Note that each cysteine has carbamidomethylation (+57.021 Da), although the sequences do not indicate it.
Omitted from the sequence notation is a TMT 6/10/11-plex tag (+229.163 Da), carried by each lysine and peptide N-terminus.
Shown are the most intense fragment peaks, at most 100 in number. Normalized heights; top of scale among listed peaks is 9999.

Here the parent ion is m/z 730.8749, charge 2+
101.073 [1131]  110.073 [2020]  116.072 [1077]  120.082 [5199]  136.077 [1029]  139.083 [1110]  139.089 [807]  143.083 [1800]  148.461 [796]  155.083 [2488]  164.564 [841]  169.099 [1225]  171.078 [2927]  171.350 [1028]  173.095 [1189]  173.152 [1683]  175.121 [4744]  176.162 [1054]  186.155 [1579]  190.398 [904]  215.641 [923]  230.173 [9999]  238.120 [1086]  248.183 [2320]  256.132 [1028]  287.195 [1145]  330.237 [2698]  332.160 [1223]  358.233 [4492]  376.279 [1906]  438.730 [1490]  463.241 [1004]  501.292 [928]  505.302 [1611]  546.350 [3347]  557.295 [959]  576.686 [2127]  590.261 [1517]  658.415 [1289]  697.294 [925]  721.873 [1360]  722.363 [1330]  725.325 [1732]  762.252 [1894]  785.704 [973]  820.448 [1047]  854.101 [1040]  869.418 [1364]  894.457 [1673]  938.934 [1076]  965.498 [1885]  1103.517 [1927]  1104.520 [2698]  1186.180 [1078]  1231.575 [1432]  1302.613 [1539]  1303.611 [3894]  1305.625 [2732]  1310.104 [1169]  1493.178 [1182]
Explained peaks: 175.121 [y1 +R] | 869.418 [y8] | 1103.517 [y10 +FS] | 358.233 [b1 +Q] | 505.302 [b2 +F] | 894.457 [b6] | 965.498 [b7 +A] | 332.160 [y3-NH3] | 330.237 [a1] | 721.873 [parent-H2O++] | 722.363 [parent-NH3++] | 101.073 [imm. Q] | 120.082 [imm. F] | 230.173 [cleaved tag]
Plausible peptides:
#1 QFSSQSAFSSR - confident
Precursor mass error: +6.4 ppm
Bond coverage: 6 of 10
From protein: Keratin, type II cytoskeletal 1b (Krt77, Q6IFZ6)
Protein positions: 4-14
Neutral mass: 1459.735 Da
Residues the ladder does not order: S4-S6, F8-S10

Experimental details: Sample conditions: organism: Mus musculus; material: skin; treatment: vehicle (propylene glycol, ethanol, water); time: 1 week; fraction: 4. The enzyme used for digestion was trypsin. MS2 spectra: HCD, acquired on Q Exactive.